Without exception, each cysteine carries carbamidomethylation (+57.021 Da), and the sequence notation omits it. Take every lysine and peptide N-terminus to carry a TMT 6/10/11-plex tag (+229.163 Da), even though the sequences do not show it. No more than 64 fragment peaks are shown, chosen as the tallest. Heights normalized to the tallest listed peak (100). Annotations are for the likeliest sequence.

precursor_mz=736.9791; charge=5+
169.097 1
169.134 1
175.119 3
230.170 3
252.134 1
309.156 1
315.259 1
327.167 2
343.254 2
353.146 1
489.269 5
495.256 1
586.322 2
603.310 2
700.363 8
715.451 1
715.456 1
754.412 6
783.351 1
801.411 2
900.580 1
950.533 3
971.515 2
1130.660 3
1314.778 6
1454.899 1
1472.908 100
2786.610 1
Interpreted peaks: 175.119 [y1], 603.310 [y5], 700.363 [y6], 801.411 [y7], 971.515 [y9], 489.269 [b3], 586.322 [b4], 754.412 [b6], 950.533 [b8], 252.134 [int PPG], 327.167 [int PAGT], 495.256 [int PAGTPA], 230.170 [whole tag]
Leading candidate: GAMPPAPVPAGTPAPPGPATMMPDGTLGLTPPTTER 90%
PTMs: only the fixed ones | Elemental formula: C159[13C]4H263N40[15N]O49S3 | Mass error: -0.6 ppm | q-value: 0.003 | Source protein: Non-POU domain-containing octamer-binding protein (NONO, Q15233) | Precursor neutral mass: 3679.859 Da | Residues whose order the peaks leave open: G1-M3, P5-A6, P7-V8, P9-L27, G28-L29, P32-E35

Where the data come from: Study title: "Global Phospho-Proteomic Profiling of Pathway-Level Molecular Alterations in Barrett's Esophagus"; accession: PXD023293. Material from Homo sapiens was analysed. Sample details: material: esophageal biopsy; multiplexed: Barrett's esophagus, paired adjacent normal and non-Barrett's control biopsies. Proteins were subjected to digestion with trypsin. The mass spectrometer used for acquisition was Q Exactive HF-X. The software merged each recognised isotope cluster into one peak at charge 1.